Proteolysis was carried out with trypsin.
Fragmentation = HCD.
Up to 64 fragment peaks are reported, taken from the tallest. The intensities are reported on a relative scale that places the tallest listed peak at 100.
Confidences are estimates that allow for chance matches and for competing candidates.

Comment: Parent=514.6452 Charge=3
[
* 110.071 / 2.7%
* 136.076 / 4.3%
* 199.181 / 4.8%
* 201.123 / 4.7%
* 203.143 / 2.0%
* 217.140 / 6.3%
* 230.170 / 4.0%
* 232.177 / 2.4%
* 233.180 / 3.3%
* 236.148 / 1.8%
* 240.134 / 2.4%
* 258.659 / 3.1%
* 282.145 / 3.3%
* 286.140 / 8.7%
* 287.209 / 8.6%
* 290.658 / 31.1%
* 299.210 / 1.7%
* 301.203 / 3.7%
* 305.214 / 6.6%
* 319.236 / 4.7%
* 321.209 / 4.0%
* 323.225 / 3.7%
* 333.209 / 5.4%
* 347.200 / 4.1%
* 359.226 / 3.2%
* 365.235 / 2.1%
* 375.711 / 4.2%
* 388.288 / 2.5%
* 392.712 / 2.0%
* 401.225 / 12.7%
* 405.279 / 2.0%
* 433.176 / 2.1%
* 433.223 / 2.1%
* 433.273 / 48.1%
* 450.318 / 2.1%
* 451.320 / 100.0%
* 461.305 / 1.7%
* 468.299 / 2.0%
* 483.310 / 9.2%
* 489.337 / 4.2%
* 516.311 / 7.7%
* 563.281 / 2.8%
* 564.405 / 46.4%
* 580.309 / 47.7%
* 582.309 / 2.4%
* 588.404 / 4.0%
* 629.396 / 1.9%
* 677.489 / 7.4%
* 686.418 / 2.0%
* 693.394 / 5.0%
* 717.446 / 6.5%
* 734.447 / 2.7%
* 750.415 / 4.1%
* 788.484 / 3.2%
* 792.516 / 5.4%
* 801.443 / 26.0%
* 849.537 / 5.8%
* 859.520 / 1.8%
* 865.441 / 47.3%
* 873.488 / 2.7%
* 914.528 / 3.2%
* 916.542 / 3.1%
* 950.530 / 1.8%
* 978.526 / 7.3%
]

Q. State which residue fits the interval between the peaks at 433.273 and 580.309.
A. Gap: 147.036 | Match: methionine (M) with oxidation | Residue mass: 147.035

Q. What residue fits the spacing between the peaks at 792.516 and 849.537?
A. The match is glycine (G): gap 57.021, residue mass 57.021.

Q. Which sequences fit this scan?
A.
* (tmtpro)-QM(ox)LGDLIK(tmtpro)	almost certain

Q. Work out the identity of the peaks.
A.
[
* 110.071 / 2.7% ?
* 136.076 / 4.3% ?
* 199.181 / 4.8% ?
* 201.123 / 4.7% ?
* 203.143 / 2.0% ?
* 217.140 / 6.3% ?
* 230.170 / 4.0% ?
* 232.177 / 2.4% ?
* 233.180 / 3.3% ?
* 236.148 / 1.8% ?
* 240.134 / 2.4% ?
* 258.659 / 3.1% ?
* 282.145 / 3.3% ?
* 286.140 / 8.7% int(LGD)
* 287.209 / 8.6% ?
* 290.658 / 31.1% ?
* 299.210 / 1.7% ?
* 301.203 / 3.7% ?
* 305.214 / 6.6% cleaved tag
* 319.236 / 4.7% ?
* 321.209 / 4.0% ?
* 323.225 / 3.7% ?
* 333.209 / 5.4% ?
* 347.200 / 4.1% ?
* 359.226 / 3.2% ?
* 365.235 / 2.1% ?
* 375.711 / 4.2% ?
* 388.288 / 2.5% ?
* 392.712 / 2.0% ?
* 401.225 / 12.7% ?
* 405.279 / 2.0% a1
* 433.176 / 2.1% int(M(ox)LGD)
* 433.223 / 2.1% ?
* 433.273 / 48.1% b1
* 450.318 / 2.1% ?
* 451.320 / 100.0% y1
* 461.305 / 1.7% ?
* 468.299 / 2.0% ?
* 483.310 / 9.2% ?
* 489.337 / 4.2% ?
* 516.311 / 7.7% b2-64
* 563.281 / 2.8% b2-17
* 564.405 / 46.4% y2
* 580.309 / 47.7% b2
* 582.309 / 2.4% ?
* 588.404 / 4.0% ?
* 629.396 / 1.9% b3-64
* 677.489 / 7.4% y3
* 686.418 / 2.0% b4-64
* 693.394 / 5.0% b3
* 717.446 / 6.5% ?
* 734.447 / 2.7% ?
* 750.415 / 4.1% b4
* 788.484 / 3.2% ?
* 792.516 / 5.4% y4
* 801.443 / 26.0% b5-64
* 849.537 / 5.8% y5
* 859.520 / 1.8% ?
* 865.441 / 47.3% b5
* 873.488 / 2.7% ?
* 914.528 / 3.2% b6-64
* 916.542 / 3.1% ?
* 950.530 / 1.8% a6
* 978.526 / 7.3% b6
]

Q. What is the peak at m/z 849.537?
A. m/z 849.537 is due to y5, that is, the last 5 residues (GDLIK), charge 1+.

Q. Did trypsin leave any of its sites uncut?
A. No missed sites.

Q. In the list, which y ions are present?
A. y1, y2, y3, y4 and y5.